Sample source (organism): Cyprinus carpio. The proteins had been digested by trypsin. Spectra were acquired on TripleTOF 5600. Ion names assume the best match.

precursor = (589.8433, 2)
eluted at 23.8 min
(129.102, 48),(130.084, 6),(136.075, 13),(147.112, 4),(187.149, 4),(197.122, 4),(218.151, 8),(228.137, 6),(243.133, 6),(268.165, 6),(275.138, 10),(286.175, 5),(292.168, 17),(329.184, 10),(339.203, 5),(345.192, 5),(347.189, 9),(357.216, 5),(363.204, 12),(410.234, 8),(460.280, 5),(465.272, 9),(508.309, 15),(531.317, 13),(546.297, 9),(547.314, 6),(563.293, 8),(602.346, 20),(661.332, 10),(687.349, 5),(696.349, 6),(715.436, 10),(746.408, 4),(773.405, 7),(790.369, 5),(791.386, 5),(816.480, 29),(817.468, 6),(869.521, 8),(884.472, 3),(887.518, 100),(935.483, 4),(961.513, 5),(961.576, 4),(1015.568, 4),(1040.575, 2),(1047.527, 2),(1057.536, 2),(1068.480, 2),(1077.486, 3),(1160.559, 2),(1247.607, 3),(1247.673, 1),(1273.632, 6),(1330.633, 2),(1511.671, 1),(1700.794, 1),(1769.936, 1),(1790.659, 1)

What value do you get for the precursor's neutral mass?
It is 1177.672 Da, since (m/z − 1.00728) × 2 gives that value.

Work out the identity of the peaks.
y9 (887.518) | y1-H2O (129.102) | y8 (816.480) | y6 (602.346) | b2 (292.168) | y10^2 (508.309) | y5 (531.317) | immonium Y (136.075) | b3 (363.204) | y7 (715.436) | y3-H2O (329.184) | b2-NH3 (275.138) | y3 (347.189) | y9-H2O (869.521) | y2 (218.151) | int(ATI-H2O) (268.165) | y1-NH3 (130.084) | int(LE) (243.133) | int(ATIA) (357.216) | int(ATI) (286.175) | b3-H2O (345.192) | y4 (460.280) | y1 (147.112)

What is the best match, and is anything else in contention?
YKATIAALEAK (very high, 99%)